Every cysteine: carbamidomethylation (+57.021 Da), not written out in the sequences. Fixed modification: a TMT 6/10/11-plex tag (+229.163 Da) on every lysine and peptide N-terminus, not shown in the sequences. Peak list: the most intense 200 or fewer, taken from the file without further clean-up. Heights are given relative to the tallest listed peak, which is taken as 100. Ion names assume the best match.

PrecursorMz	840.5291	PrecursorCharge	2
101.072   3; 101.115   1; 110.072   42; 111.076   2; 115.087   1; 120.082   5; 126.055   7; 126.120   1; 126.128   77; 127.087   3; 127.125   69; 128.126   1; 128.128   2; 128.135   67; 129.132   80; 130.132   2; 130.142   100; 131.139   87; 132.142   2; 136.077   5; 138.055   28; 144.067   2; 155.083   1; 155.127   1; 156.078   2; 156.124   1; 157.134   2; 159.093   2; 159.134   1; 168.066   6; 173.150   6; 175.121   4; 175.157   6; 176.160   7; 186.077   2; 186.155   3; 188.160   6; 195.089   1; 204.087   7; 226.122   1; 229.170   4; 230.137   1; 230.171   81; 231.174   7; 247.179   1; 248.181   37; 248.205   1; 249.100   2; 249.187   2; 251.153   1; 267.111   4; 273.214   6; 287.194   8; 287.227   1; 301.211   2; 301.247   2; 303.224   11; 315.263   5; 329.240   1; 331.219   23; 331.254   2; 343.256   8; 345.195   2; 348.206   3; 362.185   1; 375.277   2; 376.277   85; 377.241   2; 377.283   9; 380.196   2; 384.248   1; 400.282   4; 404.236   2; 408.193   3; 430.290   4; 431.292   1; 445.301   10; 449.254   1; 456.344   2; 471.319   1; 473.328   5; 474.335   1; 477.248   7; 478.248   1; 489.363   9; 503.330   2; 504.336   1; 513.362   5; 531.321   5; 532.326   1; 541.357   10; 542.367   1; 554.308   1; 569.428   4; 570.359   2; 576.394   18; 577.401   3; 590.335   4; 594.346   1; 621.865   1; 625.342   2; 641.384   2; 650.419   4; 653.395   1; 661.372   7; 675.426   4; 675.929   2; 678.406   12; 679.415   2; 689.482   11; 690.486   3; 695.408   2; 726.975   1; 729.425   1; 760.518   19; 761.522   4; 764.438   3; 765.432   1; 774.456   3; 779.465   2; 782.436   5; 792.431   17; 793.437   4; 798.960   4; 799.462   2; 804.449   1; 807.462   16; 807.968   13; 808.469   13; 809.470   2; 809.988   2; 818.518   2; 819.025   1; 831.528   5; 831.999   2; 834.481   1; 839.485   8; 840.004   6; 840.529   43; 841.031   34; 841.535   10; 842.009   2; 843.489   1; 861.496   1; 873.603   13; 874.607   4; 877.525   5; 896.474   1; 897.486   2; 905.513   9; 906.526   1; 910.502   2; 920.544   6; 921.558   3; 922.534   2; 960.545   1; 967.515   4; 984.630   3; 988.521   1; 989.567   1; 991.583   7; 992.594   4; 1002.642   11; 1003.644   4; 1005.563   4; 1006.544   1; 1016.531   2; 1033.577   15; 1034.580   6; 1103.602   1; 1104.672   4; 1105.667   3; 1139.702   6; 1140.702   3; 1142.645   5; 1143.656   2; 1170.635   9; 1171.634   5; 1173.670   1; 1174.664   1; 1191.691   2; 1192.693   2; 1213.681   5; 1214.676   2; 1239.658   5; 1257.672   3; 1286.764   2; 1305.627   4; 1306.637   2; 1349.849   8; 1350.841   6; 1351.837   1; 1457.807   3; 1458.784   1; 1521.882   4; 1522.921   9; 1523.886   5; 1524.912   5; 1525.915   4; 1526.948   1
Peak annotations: 110.07 immonium H, 111.08 immonium H+i, 126.12 reporter ion, 126.13 reporter ion, 127.13 reporter ion, 128.13 reporter ion, 128.13 reporter ion, 128.14 reporter ion, 129.13 reporter ion, 130.13 reporter ion, 130.14 reporter ion, 131.14 reporter ion, 132.14 reporter ion+i, 230.17 whole tag, 231.17 whole tag+i, 249.10 internal HE-H2O, 251.15 internal LH, 267.11 internal HE, 303.22 a1, 331.22 b1, 348.21 internal PLH, 362.19 internal LHE-H2O, 376.28 y1, 377.28 y1+i, 380.20 internal LHE, 400.28 a2, 404.24 b5(2+), 477.25 internal PLHE, 478.25 internal PLHE+i, 489.36 y2, 513.36 a3, 541.36 b3, 570.36 y8(2+), 576.39 y3, 577.40 y3+i, 590.34 internal PLHEI, 661.37 internal PLHEIA, 675.43 y10(2+), 675.93 y10(2+)+i, 689.48 y4, 690.49 y4+i, 760.52 y5, 761.52 y5+i, 779.47 a5, 807.46 b5, 808.47 b5+i, 809.47 b5+2i, 831.53 precursor-H2O(2+), 840.53 precursor(2+), 841.03 precursor(2+)+i, 841.54 precursor(2+)+2i, 873.60 y6, 874.61 y6+i, 920.54 b6, 984.63 y7-H2O, 991.58 b7, 992.59 b7+i, 1002.64 y7, 1003.64 y7+i, 1104.67 b8, 1105.67 b8+i, 1139.70 y8, 1140.70 y8+i, 1191.69 b9, 1192.69 b9+i, 1286.76 b10-H2O, 1349.85 y10, 1350.84 y10+i, 1351.84 y10+2i
Possible peptides: {"TPLHEIALSIK": 0.99}
PTMs: only the fixed ones
Formula: C72[13C]8H136N16[15N]2O20
Monoisotopic mass: 1679.0387 Da
Precursor mass error: +2.9 ppm
Intensity explained: 69%
Bonds covered: 9 of 10
Protein: ATP-dependent RNA helicase A (DHX9, Q08211)
Location: 796-806
Species: Homo sapiens
Neutral mass: 1679.044 Da

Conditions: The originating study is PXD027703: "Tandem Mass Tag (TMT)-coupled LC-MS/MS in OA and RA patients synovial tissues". Organism: Homo sapiens. Recorded for this sample: run type: fraction series; material: synovial tissue; mixed groups: rheumatoid arthritis pools and osteoarthritis pools; extract: high pH reversed-phase peptide fraction. Proteolysis was carried out with trypsin. MS instrument: Q Exactive | fragmentation: HCD.